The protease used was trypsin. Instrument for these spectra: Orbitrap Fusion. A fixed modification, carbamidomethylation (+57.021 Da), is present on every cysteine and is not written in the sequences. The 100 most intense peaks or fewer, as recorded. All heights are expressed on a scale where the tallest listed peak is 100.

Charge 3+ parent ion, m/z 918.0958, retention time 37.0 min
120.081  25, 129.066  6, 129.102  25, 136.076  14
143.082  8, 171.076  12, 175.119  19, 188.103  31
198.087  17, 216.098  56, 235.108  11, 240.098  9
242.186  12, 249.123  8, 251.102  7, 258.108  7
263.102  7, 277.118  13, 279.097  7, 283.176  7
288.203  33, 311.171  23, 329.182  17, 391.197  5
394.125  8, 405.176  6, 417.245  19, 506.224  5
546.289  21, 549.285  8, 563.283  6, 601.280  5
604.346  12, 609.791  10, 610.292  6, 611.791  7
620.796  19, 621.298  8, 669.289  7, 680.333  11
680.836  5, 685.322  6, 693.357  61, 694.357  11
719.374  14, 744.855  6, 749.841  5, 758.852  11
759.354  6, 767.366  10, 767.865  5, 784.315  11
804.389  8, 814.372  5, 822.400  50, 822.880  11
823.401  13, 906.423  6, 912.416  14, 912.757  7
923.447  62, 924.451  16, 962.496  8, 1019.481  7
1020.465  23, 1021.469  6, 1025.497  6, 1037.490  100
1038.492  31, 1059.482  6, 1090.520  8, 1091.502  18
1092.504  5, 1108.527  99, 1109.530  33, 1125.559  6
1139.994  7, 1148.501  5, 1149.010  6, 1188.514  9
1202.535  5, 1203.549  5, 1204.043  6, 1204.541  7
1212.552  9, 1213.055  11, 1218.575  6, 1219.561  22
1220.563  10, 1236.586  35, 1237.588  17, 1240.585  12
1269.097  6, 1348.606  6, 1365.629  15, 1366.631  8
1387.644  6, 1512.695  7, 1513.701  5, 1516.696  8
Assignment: NTLKFDKDYDFEQANTEFEELR
Match probability: 99%
Elemental formula: C122H178N30O43
Theoretical neutral mass: 2751.2664 Da
Share of listed intensity explained: 90%
Cleavages seen: 19 of 21
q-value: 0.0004
Precursor neutral mass: 2751.266 Da
What each peak is:
175.119,y1
288.203,y2
417.245,y3
546.289,y4
693.357,y5
822.400,y6
923.447,y7
1037.490,y8
1108.527,y9
1236.586,y10
1365.629,y11
1512.695,y12
814.372,y13(2+)
1148.501,y18(2+)
1212.552,y19(2+)
1269.097,y20(2+)
216.098,b2
329.182,b3
604.346,b5
719.374,b6
962.496,b8
1125.559,b9
563.283,b9(2+)
1240.585,b10
620.796,b10(2+)
1387.644,b11
1516.696,b12
758.852,b12(2+)
822.880,b13(2+)
804.389,y6-H2O
906.423,y7-NH3
1019.481,y8-H2O
1020.465,y8-NH3
1090.520,y9-H2O
1091.502,y9-NH3
1218.575,y10-H2O
1219.561,y10-NH3
609.791,y10-H2O(2+)
1348.606,y11-NH3
1139.994,y18-NH3(2+)
1203.549,y19-H2O(2+)
198.087,b2-H2O
311.171,b3-H2O
611.791,b10-H2O(2+)
685.322,b11-H2O(2+)
749.841,b12-H2O(2+)
188.103,a2
912.416,prec-NH3(3+)
235.108,int FD-CO
240.098,int EQ-H2O
242.186,int LK
249.123,int FE-CO
251.102,int DY-CO
258.108,int EQ
263.102,int FD
277.118,int FE
279.097,int DY
391.197,int KFD
394.125,int DYD
405.176,int FEQ
506.224,int FDKD
120.081,F immonium
136.076,Y immonium
610.292,y10-H2O(2+)+i
621.298,b10(2+)+i
694.357,y5+i
759.354,b12(2+)+i
823.401,y6+i
912.757,prec-NH3(3+)+i
924.451,y7+i
1021.469,y8-NH3+i
1038.492,y8+i
1092.504,y9-NH3+i
1109.530,y9+i
1149.010,y18(2+)+i
1204.043,y19-H2O(2+)+i
1204.541,y19-H2O(2+)+2i
1213.055,y19(2+)+i
1220.563,y10-NH3+i
1237.588,y10+i
1366.631,y11+i
1513.701,y12+i